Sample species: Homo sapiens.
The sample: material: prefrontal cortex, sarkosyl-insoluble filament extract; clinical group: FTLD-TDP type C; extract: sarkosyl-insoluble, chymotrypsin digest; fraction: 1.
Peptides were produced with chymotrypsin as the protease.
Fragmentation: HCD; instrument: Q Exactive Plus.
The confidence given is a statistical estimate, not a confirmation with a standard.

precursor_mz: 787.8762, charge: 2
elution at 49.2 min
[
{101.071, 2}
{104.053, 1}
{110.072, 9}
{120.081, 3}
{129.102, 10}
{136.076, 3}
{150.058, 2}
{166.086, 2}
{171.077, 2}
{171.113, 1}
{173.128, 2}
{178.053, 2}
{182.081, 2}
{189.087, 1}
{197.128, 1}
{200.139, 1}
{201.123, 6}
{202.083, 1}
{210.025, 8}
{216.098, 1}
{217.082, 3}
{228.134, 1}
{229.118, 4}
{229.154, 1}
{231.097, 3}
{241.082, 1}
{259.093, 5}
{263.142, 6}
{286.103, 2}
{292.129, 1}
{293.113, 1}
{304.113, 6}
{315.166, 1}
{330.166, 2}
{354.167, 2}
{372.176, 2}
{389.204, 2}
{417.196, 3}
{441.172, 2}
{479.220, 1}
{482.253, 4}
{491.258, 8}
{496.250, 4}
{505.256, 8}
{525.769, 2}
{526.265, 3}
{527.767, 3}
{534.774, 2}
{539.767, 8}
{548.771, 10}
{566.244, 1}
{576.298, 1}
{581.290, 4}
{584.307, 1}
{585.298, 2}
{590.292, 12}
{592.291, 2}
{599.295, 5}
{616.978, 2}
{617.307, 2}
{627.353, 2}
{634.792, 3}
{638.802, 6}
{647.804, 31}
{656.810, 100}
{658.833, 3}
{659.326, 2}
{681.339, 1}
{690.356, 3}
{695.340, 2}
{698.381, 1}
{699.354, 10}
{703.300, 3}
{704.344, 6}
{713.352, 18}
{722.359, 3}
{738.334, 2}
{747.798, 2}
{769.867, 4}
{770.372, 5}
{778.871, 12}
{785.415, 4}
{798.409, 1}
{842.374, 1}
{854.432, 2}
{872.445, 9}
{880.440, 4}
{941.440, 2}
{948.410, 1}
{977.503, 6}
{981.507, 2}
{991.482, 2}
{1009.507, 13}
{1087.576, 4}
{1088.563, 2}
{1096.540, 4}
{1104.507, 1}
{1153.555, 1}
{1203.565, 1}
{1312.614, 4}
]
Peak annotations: 150.058 -> y1 +M, 263.142 -> y2 +L, 479.220 -> y4 +TD, 566.244 -> y5 +S, 703.300 -> y6 +H, 948.410 -> y9 +ASS, 1104.507 -> y10 +R, 1203.565 -> y11 +V, 658.833 -> y12++ +L, 259.093 -> b2 +EE, 372.176 -> b3 +L, 627.353 -> b5 +VR, 698.381 -> b6 +A, 785.415 -> b7 +S, 872.445 -> b8 +S, 1009.507 -> b9 +H, 505.256 -> b9++, 1096.540 -> b10 +S, 548.771 -> b10++, 599.295 -> b11++ +T, 1312.614 -> b12 +D, 656.810 -> b12++, 713.352 -> b13++ +L, 241.082 -> b2-H2O, 354.167 -> b3-H2O, 854.432 -> b8-H2O, 991.482 -> b9-H2O, 496.250 -> b9-H2O++, 539.767 -> b10-H2O++, 590.292 -> b11-H2O++, 647.804 -> b12-H2O++, 704.344 -> b13-H2O++, 231.097 -> a2, 981.507 -> a9, 778.871 -> prec-H2O++, 171.077 -> internal ST-H2O, 189.087 -> internal ST, 201.123 -> internal DL-CO, 217.082 -> internal TD, 229.118 -> internal DL, 286.103 -> internal STD-H2O, 304.113 -> internal STD, 330.166 -> internal TDL, 417.196 -> internal STDL, 441.172 -> internal HSTD, 104.053 -> imm. M, 110.072 -> imm. H
Peptide: EELVRASSHSTDLM [firm, 99%]
Mods: none
Calculated monoisotopic mass: 1573.7406 Da
Share of listed intensity explained: 70%
Protein: Isoform M1 of Pyruvate kinase PKM (PKM, P14618-2)
Peptide ends: one end was not made by the enzyme
Order taken from the database: none